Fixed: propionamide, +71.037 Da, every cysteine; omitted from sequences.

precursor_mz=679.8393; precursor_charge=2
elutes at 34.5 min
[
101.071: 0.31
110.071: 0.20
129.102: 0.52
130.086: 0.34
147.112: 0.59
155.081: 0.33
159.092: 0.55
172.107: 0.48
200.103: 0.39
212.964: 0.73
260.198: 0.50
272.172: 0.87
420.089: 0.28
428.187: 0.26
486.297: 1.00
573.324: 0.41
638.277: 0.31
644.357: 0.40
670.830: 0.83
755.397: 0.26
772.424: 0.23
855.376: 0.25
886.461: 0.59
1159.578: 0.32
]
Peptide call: QASWNQASPEIK
Probability: 0.99
Also possible: none
Modifications: none; Molecular formula: C59H91N17O20; Calculated mass: 1357.6626 Da; Precursor error: +1.0 ppm; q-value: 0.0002; Organism: Bos taurus; Observed mass: 1357.664 Da; Residues the ladder does not order: Q1-A2, S3-W4, P9-E10
Fragment annotation: a1 (101.071); y1-H2O (129.102); y1-NH3 (130.086); y1 (147.112); W immonium (159.092); a2 (172.107); b2 (200.103); y2 (260.198); y4 (486.297); y5 (573.324); y6 (644.357); precursor-H2O++ (670.830); y7-NH3 (755.397); y7 (772.424); b8-H2O (855.376); y8 (886.461); y10 (1159.578)

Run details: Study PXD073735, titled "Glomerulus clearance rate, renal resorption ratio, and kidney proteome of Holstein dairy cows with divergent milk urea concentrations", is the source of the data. Species: Bos taurus. Sample conditions: strain: German Holstein; material: kidney cortex and medulla; medium: total mixed ration, 15% crude protein. The digesting enzyme was trypsin. Data were collected on Q Exactive HF.